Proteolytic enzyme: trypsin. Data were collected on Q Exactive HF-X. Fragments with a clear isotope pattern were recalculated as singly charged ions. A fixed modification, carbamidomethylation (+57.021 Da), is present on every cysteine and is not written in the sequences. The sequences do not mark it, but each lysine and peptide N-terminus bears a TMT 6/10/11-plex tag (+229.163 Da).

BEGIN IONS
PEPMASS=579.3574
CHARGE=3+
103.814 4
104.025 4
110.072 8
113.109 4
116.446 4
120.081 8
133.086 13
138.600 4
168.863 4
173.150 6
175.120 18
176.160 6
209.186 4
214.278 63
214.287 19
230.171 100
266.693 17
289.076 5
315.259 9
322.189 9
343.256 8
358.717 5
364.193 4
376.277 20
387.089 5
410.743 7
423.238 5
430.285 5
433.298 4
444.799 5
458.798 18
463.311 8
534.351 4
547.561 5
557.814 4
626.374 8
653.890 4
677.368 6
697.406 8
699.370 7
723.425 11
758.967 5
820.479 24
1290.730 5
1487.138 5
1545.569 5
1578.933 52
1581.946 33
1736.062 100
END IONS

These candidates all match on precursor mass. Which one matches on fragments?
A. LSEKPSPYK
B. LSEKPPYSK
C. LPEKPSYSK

Best fit: B
Compare the matched b and y ions: 9 for A, 11 for B and 5 for C.

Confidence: 99%
Assignments: [(376.277, "y1"), (463.311, "y2"), (626.374, "y3"), (723.425, "y4"), (820.479, "y5"), (410.743, "y5^2"), (653.890, "y7^2"), (697.406, "y8^2"), (343.256, "b1"), (430.285, "b2"), (458.798, "b4^2"), (315.259, "a1"), (1736.062, "precursor"), (230.171, "whole tag")]